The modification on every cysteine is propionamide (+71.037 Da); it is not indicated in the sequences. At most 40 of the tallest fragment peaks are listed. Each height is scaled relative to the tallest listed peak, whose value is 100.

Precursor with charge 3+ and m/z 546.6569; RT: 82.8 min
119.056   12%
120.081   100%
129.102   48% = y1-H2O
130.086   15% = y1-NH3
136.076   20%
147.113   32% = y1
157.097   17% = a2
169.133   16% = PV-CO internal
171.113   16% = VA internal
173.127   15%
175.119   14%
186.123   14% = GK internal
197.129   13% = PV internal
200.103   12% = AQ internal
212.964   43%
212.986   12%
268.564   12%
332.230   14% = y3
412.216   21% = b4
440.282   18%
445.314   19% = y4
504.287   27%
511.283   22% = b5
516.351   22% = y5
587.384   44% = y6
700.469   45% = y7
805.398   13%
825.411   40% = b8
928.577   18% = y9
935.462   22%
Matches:
1. SPVQVAQDILAALGKK, probability 99%
Molecular formula: C73H128N20O22; Monoisotopic mass: 1636.9512 Da; Precursor mass error: -1.4 ppm; Share of listed intensity explained: 58%; Organism: Bos taurus; Precursor neutral mass: 1636.949 Da; Residues the ladder does not order: S1-Q4, A6-Q7, G14-K15

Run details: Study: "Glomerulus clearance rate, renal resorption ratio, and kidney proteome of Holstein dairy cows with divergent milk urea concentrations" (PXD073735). This sample is of Bos taurus origin. Sample conditions: strain: German Holstein; material: kidney cortex and medulla; medium: total mixed ration, 15% crude protein. Digestion enzyme: trypsin. The instrument in this experiment was Q Exactive HF.